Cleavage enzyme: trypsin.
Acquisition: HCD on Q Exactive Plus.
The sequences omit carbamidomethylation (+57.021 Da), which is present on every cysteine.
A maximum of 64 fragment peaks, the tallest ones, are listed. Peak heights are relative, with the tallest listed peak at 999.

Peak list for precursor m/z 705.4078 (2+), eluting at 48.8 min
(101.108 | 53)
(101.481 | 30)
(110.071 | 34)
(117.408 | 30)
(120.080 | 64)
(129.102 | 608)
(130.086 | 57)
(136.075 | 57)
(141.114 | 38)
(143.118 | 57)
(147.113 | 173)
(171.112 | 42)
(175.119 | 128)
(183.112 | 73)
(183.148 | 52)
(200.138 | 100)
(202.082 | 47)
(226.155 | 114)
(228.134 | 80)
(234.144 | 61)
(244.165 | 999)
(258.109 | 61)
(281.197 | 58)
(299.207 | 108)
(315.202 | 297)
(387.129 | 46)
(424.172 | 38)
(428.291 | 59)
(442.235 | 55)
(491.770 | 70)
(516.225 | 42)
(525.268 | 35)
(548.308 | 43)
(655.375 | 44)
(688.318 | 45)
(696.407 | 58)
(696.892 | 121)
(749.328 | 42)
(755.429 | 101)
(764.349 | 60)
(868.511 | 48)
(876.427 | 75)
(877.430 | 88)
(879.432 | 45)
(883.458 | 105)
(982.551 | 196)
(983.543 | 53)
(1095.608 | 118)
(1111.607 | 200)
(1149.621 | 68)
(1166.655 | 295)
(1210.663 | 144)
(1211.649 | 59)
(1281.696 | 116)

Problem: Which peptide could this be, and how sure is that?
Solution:
1) KAVENINNVLAPK (prob. 0.99)

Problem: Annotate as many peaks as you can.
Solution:
y1 147.113
y2 244.165
y3 315.202
y4 428.291
y7 755.429
y8 868.511
y10 1111.607
y11 1210.663
y12 1281.696
b2 200.138
b3 299.207
b6 655.375
b8 883.458
b8^2 442.235
b9^2 491.770
b10 1095.608
b10^2 548.308
b11 1166.655
y1-H2O 129.102
y1-NH3 130.086
y2-H2O 226.155
b2-NH3 183.112
b3-H2O 281.197
b5-NH3 525.268
b11-NH3 1149.621
a1 101.108
prec-H2O^2 696.407
prec-NH3^2 696.892
internal AV-CO 143.118
internal AV 171.112
internal NI 228.134

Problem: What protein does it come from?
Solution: phosphopyruvate hydratase (AXG93_2839s1230, A0A176VEL9), residues 113 to 125.